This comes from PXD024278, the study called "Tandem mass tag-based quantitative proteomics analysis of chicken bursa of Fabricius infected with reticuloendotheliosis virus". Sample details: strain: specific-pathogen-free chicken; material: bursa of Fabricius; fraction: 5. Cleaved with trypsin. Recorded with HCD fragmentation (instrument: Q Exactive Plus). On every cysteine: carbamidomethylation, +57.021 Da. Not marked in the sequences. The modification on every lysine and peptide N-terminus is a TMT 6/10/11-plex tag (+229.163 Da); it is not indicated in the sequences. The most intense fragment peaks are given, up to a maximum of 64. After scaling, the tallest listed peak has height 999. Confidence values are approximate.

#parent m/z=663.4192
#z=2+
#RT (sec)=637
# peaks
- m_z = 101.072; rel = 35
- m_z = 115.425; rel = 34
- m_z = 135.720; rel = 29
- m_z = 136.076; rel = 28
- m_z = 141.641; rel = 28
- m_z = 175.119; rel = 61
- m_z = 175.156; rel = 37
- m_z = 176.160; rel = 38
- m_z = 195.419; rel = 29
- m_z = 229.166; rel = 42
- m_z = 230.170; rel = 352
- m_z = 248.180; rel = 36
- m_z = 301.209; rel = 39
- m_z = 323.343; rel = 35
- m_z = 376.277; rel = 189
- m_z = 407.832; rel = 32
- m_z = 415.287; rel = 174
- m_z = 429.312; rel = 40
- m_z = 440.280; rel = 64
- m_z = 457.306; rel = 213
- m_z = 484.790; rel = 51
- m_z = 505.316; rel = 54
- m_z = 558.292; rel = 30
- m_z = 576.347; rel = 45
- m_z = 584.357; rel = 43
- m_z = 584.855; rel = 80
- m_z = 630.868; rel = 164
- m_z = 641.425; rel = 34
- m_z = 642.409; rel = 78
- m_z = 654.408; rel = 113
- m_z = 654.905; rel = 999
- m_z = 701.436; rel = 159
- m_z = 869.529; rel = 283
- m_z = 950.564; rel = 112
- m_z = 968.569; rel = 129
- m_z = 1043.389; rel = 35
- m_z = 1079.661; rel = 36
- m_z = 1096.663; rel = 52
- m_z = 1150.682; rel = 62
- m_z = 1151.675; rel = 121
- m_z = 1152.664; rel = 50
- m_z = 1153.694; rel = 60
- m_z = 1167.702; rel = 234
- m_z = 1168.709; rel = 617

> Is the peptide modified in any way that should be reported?
None to report.

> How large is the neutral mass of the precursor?
The m/z less the proton mass (1.00728), all multiplied by 2, is 1324.824 Da.

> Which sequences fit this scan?
ARPAPVEK
Certainty: very likely, 95%

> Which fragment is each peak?
y(1) +K 376.277
y(2) +E 505.316
y(4) +PV 701.436
y(6) +PA 869.529
b(1) +A 301.209
b(2) +R 457.306
b(7) 950.564
b(2)-17 440.280
a(2) 429.312
parent-18^2 654.408
parent-17^2 654.905
tag ion 230.170

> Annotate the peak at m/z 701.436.
At m/z 701.436 the ion is y(4), which denotes the last 4 residues (PVEK), charge 1+.